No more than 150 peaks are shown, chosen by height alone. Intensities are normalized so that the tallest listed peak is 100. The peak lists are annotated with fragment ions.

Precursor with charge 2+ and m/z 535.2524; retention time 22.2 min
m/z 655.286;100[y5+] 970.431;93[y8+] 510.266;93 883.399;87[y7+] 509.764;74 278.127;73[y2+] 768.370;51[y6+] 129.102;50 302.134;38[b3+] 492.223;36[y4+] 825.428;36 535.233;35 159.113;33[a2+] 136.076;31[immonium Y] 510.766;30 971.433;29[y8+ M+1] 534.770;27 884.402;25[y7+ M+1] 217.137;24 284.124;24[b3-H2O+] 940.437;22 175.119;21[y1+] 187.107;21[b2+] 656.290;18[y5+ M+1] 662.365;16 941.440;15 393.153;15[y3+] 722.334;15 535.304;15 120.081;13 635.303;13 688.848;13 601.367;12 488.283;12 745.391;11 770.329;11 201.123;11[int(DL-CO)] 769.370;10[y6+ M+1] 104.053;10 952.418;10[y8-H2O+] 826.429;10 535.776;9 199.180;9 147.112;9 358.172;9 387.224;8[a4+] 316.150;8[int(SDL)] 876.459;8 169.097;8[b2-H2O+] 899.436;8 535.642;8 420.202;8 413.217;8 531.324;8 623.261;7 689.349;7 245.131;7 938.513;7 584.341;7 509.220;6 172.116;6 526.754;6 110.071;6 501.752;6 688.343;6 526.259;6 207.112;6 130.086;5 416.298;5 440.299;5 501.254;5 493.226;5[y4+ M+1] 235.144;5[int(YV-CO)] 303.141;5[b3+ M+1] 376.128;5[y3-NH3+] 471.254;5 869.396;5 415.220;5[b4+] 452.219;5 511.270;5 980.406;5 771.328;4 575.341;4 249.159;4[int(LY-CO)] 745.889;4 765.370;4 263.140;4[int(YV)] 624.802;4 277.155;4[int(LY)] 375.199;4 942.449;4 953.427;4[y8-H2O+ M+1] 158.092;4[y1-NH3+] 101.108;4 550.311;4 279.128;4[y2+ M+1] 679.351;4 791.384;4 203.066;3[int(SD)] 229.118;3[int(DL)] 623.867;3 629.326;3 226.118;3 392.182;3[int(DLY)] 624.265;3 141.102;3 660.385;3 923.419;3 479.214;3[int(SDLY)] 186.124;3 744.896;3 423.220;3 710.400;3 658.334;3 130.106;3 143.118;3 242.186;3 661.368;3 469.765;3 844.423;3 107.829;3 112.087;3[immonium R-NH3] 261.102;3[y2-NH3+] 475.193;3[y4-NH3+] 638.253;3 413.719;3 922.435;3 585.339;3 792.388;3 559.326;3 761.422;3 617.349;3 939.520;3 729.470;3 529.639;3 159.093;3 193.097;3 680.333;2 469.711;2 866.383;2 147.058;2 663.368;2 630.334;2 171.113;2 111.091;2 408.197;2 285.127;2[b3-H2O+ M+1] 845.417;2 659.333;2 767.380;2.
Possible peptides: {"VSDLYVDCR": 0.99}
Mods: none | Molecular formula: C45H72N12O16S | Intensity explained: 47% | Backbone bonds with an ion: 8 of 8 | Order taken from the database: none
Probably mixed in: MLYMDKIR, 2+, precursor 535.28. Ions: b2+ 245.131, b3+ 408.197, y3+ 416.298, y4+ 531.324, y5+ 662.365, y6+ 825.428, y7+ 938.513

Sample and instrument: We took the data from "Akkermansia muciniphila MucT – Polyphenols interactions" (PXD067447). This sample is of Akkermansia muciniphila ATCC BAA-835 origin. The sample: strain: MucT (ATCC BAA-835); material: cells; medium: basal medium; treatment: vehicle control; time: 21 h. The protein sample was treated with trypsin for digestion. The measurements used Orbitrap Exploris 480 as the mass spectrometer and HCD for fragmentation.